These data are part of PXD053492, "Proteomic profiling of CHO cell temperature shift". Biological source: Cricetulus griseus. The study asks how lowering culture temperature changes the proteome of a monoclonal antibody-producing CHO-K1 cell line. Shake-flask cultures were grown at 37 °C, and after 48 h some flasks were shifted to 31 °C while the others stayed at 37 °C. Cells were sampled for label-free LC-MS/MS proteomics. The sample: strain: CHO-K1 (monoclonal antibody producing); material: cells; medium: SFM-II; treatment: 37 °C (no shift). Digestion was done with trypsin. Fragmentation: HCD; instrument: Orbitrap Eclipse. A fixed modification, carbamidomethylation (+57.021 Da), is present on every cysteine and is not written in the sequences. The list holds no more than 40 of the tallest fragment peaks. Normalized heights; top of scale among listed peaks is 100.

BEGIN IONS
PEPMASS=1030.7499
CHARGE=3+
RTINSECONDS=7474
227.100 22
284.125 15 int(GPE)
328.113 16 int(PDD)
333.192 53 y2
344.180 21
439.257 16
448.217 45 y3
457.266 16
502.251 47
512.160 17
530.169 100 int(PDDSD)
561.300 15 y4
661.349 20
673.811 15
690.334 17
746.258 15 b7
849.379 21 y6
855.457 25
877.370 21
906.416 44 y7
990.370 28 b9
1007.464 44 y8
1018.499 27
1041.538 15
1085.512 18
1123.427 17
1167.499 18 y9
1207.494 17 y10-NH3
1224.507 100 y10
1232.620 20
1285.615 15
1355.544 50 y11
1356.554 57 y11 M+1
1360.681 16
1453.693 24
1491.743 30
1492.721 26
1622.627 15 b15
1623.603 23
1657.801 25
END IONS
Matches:
  SEPDDSDPFSFDGPEIMGCTGCQIDWK (probable)
Modifications: only the fixed ones | Share of listed intensity explained: 57% | Backbone bonds with an ion: 12 of 26 | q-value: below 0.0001
Apparently also in the isolation window: EITLLMQTLNTLSTPEEK (2+, m/z 1031.03): 344.180 = b3, 457.266 = b4, 502.251 = y4, 690.334 = y6, 1018.499 = y9, 1491.743 = y13